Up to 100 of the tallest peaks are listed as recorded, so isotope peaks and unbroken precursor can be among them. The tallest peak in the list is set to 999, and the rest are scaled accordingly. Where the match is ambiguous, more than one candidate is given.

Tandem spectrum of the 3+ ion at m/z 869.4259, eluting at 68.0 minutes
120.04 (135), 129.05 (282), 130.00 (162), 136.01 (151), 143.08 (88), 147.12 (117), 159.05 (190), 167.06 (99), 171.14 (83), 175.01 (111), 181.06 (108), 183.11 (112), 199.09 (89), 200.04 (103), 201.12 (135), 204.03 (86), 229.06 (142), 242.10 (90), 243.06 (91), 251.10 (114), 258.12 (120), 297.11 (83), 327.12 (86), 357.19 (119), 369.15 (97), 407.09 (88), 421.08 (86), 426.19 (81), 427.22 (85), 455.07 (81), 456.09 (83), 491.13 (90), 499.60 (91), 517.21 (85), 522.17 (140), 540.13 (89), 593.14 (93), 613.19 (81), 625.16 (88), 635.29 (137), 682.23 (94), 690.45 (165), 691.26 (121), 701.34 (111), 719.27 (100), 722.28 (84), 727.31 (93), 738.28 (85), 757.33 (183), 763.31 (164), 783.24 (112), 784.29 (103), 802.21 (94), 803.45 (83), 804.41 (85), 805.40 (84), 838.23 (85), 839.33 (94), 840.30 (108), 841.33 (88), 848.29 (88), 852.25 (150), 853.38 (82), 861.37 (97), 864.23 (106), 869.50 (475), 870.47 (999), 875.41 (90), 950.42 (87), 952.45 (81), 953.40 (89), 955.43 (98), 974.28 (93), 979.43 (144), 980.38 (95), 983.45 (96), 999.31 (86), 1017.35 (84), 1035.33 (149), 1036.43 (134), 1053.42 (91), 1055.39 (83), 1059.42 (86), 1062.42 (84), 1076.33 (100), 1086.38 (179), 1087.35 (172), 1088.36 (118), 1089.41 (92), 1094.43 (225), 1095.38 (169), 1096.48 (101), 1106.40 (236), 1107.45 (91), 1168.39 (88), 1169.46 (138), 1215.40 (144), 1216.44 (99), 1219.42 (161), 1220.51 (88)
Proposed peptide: GGKPDGTLGPVDPTVESNYEFLE(cam)K (outside chance, 30%); alternatively GGKPDGTLGPVDPTVESNYE(cam)FLEK (outside chance, 30%)
The site of the modification is ambiguous.
Measured neutral mass: 2605.256 Da
Assignments for the first candidate: Imm-F = 120.04, Imm-Y = 136.01, y1 = 147.12, b3 = 243.06, y4 2+ = 297.11, b5 = 455.07, y4 = 593.14, b7 = 613.19, y5 = 722.28, b9 = 783.24, b17 2+ = 804.41, b18 2+ = 861.37, b11 = 979.43, b11 iso1 = 980.38, y7 = 999.31, y19 2+ = 1076.33, y8 = 1086.38, b12 = 1094.43, b12 iso1 = 1095.38, y9 = 1215.40, y9 iso1 = 1216.44

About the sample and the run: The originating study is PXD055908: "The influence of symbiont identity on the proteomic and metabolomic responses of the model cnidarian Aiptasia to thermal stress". The biological material was derived from Exaiptasia diaphana. Conditions of this sample: material: host tissue fraction (symbionts removed). Cleaved with trypsin. The instrument in this experiment was Orbitrap Fusion Lumos; ions were fragmented by HCD. Expect fragment mass errors of up to 0.5 m/z.